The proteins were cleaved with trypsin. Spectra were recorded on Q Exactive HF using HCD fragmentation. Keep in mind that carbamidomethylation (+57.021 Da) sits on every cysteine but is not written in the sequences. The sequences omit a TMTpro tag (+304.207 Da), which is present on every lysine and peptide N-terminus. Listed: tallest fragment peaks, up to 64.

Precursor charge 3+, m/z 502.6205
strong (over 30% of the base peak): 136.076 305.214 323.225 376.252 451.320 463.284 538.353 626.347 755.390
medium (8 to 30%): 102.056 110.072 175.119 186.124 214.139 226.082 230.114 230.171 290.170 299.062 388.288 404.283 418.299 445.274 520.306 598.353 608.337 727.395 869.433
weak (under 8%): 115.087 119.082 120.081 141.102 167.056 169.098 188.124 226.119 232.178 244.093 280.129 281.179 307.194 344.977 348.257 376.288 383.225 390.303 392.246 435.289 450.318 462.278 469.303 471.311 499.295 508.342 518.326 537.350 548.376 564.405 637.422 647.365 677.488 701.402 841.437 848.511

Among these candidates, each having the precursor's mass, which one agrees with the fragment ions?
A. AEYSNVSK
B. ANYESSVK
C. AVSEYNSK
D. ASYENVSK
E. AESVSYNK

The answer is D, ASYENVSK. The matched b and y ions number 6 for A, 4 for B, 3 for C, 8 for D and 2 for E.

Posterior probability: 99%
Fragment assignments:
538.353: y2+
451.320: y1+
463.284: b2+
136.076: imm. Y
755.390: b4+
626.347: b3+
305.214: whole tag
376.252: b1+
102.056: imm. E
869.433: b5+
598.353: a3+
445.274: b2-H2O+
608.337: b3-H2O+
727.395: a4+
226.082: internal EN-H2O
348.257: a1+
841.437: a5+
637.422: y3+
435.289: a2+
244.093: internal EN